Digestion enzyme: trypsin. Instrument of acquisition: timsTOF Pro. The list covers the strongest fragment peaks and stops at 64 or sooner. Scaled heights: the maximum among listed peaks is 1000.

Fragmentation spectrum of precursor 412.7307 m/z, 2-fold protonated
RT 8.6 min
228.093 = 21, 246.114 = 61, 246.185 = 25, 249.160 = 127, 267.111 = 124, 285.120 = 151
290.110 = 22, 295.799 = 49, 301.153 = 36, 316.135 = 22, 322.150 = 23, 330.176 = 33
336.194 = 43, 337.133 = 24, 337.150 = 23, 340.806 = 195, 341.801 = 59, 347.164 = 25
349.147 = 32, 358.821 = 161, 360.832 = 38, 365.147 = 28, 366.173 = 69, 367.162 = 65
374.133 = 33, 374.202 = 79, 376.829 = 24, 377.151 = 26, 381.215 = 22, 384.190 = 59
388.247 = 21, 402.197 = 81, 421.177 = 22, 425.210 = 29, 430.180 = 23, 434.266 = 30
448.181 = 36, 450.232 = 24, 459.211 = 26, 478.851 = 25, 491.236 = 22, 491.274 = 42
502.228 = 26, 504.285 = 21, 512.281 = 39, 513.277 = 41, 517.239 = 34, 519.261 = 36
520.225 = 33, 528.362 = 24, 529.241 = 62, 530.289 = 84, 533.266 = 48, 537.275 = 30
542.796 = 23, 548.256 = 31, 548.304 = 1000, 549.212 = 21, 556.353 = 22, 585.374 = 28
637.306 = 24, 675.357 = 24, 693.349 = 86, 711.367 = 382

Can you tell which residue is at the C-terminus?
Lysine [K].

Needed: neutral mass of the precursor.
Taking the proton mass 1.00728 off the m/z and then multiplying by 2 gives 823.447 Da.

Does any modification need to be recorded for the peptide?
No reportable modification.

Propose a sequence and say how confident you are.
LYGGSTVK
P(correct): 0.99

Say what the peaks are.
548.304	y6
711.367	y7
249.160	a2
693.349	y7-H2O
530.289	y6-H2O
491.274	y5
434.266	y4
365.147	int(YGGS)
246.185	y2

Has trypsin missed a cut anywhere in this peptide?
There are none.

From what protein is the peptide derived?
Thioredoxin reductase 1, cytoplasmic (JEQ12_014746, A0A836D836), residues 774 to 781; the same sequence is also encoded elsewhere (other genes: 1).

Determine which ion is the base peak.
Identity of m/z 548.304: y6 - the last 6 residues (GGSTVK), charge 1+.

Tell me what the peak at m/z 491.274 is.
Peak m/z 491.274 -> y5: the last 5 residues (GSTVK), charge 1+.